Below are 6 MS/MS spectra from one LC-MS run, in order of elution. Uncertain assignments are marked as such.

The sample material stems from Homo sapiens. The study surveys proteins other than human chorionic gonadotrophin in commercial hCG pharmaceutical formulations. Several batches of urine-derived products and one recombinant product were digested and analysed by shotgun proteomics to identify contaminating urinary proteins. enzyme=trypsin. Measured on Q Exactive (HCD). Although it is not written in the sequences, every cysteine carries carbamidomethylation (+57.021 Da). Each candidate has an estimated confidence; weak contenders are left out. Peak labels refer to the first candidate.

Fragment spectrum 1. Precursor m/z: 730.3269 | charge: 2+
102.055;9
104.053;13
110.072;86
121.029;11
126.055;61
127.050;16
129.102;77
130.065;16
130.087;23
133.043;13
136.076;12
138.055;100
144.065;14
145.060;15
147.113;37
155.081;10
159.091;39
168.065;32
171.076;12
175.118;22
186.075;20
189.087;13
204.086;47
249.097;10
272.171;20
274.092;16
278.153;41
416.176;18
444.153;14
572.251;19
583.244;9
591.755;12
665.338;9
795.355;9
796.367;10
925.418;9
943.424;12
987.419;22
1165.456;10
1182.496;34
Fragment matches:
147.113  y1 +K
278.153  y2 +M
665.338  b5
1182.496  b10
591.755  b10^2+
129.102  y1-18
130.087  y1-17
249.097  b2-18
1165.456  b10-17
583.244  b10-17^2+
102.055  a1
104.053  M immonium
110.072  H immonium
133.043  C(cam) immonium
Proposed sequence: EHRLECGANDMK
Confidence: 0.80

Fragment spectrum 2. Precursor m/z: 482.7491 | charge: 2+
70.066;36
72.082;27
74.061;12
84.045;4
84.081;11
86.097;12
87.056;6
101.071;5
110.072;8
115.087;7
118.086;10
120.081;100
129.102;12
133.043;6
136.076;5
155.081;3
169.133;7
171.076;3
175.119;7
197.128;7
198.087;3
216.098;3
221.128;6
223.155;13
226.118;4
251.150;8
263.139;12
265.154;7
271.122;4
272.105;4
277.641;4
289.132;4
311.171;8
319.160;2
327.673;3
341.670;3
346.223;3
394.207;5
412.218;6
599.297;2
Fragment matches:
118.086  y1 +V
265.154  y2 +F
289.132  b2 +CK
599.297  b5 +PVN
271.122  b2-18
272.105  b2-17
341.670  b6-18^2+
133.043  a1
169.133  int. PV-28
197.128  int. PV
198.087  int. NT-18
216.098  int. NT
311.171  int. PVN
412.218  int. PVNT
70.066  P immonium
72.082  V immonium
74.061  T immonium
84.081  K-17 immonium
87.056  N immonium
120.081  F immonium
Proposed sequence: CKPVNTFV
Confidence: 0.55

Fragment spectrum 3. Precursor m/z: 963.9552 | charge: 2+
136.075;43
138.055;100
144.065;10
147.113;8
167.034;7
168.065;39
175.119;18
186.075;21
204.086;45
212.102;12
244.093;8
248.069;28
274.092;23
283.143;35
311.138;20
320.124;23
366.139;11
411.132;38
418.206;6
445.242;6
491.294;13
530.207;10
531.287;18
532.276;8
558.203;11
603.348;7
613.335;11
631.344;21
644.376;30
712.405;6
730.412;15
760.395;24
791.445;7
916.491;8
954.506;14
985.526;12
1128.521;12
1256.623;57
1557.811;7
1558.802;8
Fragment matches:
147.113  y1 +K
491.294  y4 +STR
760.395  y7 +PGD
916.491  y9 +GV
1256.623  y12 +PNE
248.069  b2 +SC
411.132  b3 +Y
558.203  b4 +F
530.207  a4
136.075  Y immonium
Proposed sequence: SCYFIPNEGVPGDSTRK
Confidence: 0.99
Modifications: only the fixed ones; Molecular formula: C83H127N23O28S; Stretches of unproven order: S1-C2, P6-E8, G9-V10, P11-D13, S14-R16

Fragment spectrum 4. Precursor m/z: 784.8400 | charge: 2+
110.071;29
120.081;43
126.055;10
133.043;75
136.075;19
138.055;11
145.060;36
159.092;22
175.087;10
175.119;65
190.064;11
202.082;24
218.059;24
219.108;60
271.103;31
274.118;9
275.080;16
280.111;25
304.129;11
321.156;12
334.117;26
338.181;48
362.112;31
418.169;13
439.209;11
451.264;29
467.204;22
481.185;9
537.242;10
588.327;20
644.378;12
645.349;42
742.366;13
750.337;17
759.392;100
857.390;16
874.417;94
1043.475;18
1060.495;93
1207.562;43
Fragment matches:
175.119  y1 +R
338.181  y2 +Y
451.264  y3 +L
588.327  y4 +H
645.349  y5 +G
759.392  y6 +N
874.417  y7 +D
1060.495  y8 +W
1207.562  y9 +F
145.060  b2 +SG
202.082  b3 +G
362.112  b4 +C
321.156  y2-17
742.366  y6-17
857.390  y7-17
1043.475  y8-17
334.117  a4
190.064  int. GC-28
218.059  int. GC
275.080  int. GGC
110.071  H immonium
120.081  F immonium
133.043  C(cam) immonium
136.075  Y immonium
159.092  W immonium
Proposed sequence: SGGCFWDNGHLYR
Confidence: 0.99
Modifications: only the fixed ones; Molecular formula: C69H93N21O20S; Stretches of unproven order: S1-G2

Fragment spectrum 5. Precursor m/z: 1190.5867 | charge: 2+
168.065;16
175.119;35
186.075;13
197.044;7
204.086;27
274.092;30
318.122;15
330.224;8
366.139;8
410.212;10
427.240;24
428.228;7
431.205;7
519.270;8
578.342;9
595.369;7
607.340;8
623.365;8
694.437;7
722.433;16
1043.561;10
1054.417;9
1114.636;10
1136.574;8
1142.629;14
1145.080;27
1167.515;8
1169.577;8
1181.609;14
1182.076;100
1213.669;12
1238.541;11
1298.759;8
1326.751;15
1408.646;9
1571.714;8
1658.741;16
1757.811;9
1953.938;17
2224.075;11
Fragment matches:
175.119  y1 +R
519.270  y4 +ALC
1054.417  y8
1167.515  y9 +L
1238.541  y10 +A
1408.646  y12 +AV
1571.714  y13 +Y
1658.741  y14 +S
1757.811  y15 +V
1953.938  y17 +PV
2224.075  y20 +GVN
427.240  b4
623.365  b6 +PV
722.433  b7 +V
1043.561  b10 +SYA
1142.629  b11 +V
1213.669  b12 +A
607.340  b12^2+
1326.751  b13 +L
318.122  y2-17
431.205  y3-17
410.212  b4-17
595.369  a6
694.437  a7
1114.636  a11
1298.759  a13
1182.076  precursor-17^2+
Proposed sequence: RGVNPVVSYAVALSCQCALCR
Confidence: 0.99
Modifications: only the fixed ones; Molecular formula: C99H166N32O30S3; Stretches of unproven order: G2-N4, P5-V6, S14-C17, A18-C20

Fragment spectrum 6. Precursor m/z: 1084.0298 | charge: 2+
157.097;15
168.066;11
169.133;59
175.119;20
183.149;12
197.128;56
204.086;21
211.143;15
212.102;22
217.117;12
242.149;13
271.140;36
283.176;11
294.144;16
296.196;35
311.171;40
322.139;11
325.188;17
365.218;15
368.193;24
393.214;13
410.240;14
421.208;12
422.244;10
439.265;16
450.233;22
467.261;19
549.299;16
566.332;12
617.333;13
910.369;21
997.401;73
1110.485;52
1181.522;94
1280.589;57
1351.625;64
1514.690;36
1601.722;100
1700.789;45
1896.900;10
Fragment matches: no ion series assigned
Proposed sequence: no peptide assigned